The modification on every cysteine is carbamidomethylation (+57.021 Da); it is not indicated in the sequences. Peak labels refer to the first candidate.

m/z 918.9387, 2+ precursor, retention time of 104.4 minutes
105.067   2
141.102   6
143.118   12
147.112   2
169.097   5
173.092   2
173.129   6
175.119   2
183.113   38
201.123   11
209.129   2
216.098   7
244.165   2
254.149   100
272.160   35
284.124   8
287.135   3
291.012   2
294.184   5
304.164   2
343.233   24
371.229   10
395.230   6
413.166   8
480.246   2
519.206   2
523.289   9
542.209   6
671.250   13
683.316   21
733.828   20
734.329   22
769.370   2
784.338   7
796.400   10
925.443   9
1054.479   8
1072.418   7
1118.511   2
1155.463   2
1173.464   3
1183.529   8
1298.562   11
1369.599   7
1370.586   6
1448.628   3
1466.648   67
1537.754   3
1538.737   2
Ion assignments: 147.112 y_1 | 294.184 y_2 | 395.230 y_3 | 523.289 y_5 | 683.316 y_6 | 796.400 y_7 | 925.443 y_8 | 1054.479 y_9 | 1183.529 y_10 | 1298.562 y_11 | 1369.599 y_12 | 1466.648 y_13 | 733.828 y_13++ | 201.123 b_2 | 272.160 b_3 | 371.229 b_4 | 1448.628 y_13-H2O | 183.113 b_2-H2O | 254.149 b_3-H2O | 173.129 a_2 | 244.165 a_3 | 343.233 a_4 | 141.102 int PA-CO | 169.097 int PA | 173.092 int TA | 284.124 int PAN(+0.98) | 413.166 int PAN(+0.98)E | 542.209 int PAN(+0.98)EE | 671.250 int PAN(+0.98)EEE | 734.329 y_13++ isotope
First choice: VTAVPAN(+0.98)EEEICGATFK (confidence 0.99)
Mods: deamidation on N7 | Elemental formula: C79H125N19O29S | Theoretical neutral mass: 1835.8611 Da | Error: +0.9 ppm | Intensity explained: 87% | Backbone bonds with an ion: 14 of 16 | Residues the ladder does not order: V1-T2, G13-A14

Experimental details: Proteins were digested with trypsin. Instrument of acquisition: Q Exactive.